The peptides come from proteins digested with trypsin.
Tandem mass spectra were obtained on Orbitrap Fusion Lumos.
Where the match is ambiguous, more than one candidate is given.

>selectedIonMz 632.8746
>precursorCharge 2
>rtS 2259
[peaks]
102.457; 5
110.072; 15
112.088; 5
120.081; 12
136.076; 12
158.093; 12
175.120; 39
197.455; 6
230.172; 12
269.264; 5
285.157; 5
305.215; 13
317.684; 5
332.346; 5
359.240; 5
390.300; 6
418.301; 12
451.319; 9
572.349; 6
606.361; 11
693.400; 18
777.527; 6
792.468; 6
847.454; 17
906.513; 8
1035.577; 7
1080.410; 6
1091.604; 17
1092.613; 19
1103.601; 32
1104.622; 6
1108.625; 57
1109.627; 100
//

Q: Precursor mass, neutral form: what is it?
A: It comes to 1263.735 Da, via (m/z − 1.00728) × 2.

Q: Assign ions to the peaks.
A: 175.12 y1 +R, 359.24 y3 +AL, 572.35 y5 +VN, 847.45 y8 +GMS, 418.30 b1 +[TMTpro]-I, 606.36 b3 +GM, 693.40 b4 +S, 792.47 b5 +V, 906.51 b6 +N, 158.09 y1-NH3, 390.30 a1, 285.16 VNA internal, 112.09 immonium R-NH3, 305.22 cleaved tag

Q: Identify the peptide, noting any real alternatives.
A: [TMTpro]-IGMSVNALR 98%